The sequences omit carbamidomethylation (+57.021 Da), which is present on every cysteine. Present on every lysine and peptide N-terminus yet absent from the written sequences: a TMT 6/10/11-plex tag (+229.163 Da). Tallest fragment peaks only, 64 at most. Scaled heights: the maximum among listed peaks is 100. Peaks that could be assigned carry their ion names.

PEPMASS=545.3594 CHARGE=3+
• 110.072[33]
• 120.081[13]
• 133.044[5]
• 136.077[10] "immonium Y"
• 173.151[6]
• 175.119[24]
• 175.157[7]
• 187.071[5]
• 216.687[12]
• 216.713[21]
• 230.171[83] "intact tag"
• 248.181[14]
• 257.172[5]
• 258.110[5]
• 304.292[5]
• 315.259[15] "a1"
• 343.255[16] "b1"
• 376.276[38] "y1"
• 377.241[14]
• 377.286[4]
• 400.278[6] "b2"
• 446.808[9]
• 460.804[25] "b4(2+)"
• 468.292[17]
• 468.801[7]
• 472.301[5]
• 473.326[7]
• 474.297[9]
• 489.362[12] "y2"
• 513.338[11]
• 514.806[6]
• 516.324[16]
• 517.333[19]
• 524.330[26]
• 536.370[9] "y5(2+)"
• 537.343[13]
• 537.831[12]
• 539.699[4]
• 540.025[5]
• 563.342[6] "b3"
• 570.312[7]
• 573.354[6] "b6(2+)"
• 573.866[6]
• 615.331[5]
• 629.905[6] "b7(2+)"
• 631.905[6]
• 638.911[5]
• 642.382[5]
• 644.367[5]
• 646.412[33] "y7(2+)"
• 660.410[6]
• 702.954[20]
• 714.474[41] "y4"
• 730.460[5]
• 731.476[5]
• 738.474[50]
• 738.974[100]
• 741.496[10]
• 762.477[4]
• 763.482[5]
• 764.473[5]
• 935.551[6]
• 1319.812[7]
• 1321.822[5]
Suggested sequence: IGYKPQLK (0.99)
Modifications: only the fixed ones
Formula: C69[13C]12H135N14[15N]3O17
Calculated mass: 1633.0535 Da
Bond coverage: 6 of 7
Organism: Rattus norvegicus

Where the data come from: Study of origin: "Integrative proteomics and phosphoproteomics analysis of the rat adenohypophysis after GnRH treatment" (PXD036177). Taxonomy: Rattus norvegicus. The study asks how gonadotropin-releasing hormone (GnRH) stimulation changes protein abundance and protein phosphorylation in the rat adenohypophysis, in relation to FSH synthesis and secretion. Male rats received a GnRH analog (gonadorelin) or served as negative controls, three pooled replicates per group. Samples were TMT-labelled, combined, fractionated by high-pH HPLC and analysed for the proteome and an IMAC-enriched phosphoproteome. Digest: trypsin. The fragmentation method was HCD, and the measurements were made on Q Exactive HF.